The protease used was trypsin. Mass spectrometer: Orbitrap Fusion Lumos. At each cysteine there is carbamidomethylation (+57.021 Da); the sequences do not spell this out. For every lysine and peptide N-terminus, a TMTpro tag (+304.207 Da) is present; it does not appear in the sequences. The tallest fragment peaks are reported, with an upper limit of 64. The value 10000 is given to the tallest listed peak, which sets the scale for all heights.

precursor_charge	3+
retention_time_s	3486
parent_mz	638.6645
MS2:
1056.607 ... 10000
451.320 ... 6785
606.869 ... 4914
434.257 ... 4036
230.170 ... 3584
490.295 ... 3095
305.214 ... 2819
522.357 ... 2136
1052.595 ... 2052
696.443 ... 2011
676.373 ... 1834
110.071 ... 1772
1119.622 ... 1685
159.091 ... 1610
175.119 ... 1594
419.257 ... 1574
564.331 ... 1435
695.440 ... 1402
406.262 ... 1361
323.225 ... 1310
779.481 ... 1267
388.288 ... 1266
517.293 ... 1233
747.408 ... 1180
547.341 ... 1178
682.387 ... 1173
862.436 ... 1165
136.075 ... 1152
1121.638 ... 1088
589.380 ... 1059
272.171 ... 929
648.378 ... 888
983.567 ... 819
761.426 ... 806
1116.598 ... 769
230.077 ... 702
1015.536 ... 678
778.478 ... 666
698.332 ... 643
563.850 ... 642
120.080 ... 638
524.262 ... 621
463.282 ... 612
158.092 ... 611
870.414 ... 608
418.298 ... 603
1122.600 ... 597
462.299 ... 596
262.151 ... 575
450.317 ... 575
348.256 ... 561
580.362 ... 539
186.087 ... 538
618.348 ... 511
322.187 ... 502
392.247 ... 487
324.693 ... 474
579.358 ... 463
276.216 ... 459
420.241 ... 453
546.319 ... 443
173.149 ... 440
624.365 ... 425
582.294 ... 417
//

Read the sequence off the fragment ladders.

The precursor has m/z 638.6645 and charge 3+, which gives a neutral mass of 1912.972 Da.

Series: y; read from: C-terminus; start: water plus a proton (19.018):
y1 451.320: +432.302 = K(+304.21)
y2 522.357: +71.037 = A
y3 682.387: +160.030 = C(+57.02)
From the last y ion up to MH+: 1231.59 = a stretch of undetermined residues

b series (read from the N-terminus; start 1.007, a proton):
b1 419.257: +418.250 = N with the terminal +304.21
b2 490.295: +71.038 = A
b3 676.373: +186.078 = W
b4 747.408: +71.035 = A
b5 862.436: +115.028 = D

Between the cleavages of b 862.436 and y 682.387, by the precursor mass: 370.16 = a stretch of undetermined residues

The steps fix NAWAD[370.16]CAK, where a mass stands for residues that they leave open.

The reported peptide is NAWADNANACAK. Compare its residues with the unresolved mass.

370.16 Da is NANA, whose residues add up to 370.160.
Calculated mass 1912.971 Da; observed 1912.972 Da.

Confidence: 0.99
Labelled peaks:
451.320 → y1
490.295 → b2
305.214 → whole tag
522.357 → y2
676.373 → b3
159.091 → imm(W)
419.257 → b1
747.408 → b4
682.387 → y3
862.436 → b5
648.378 → a3
462.299 → a2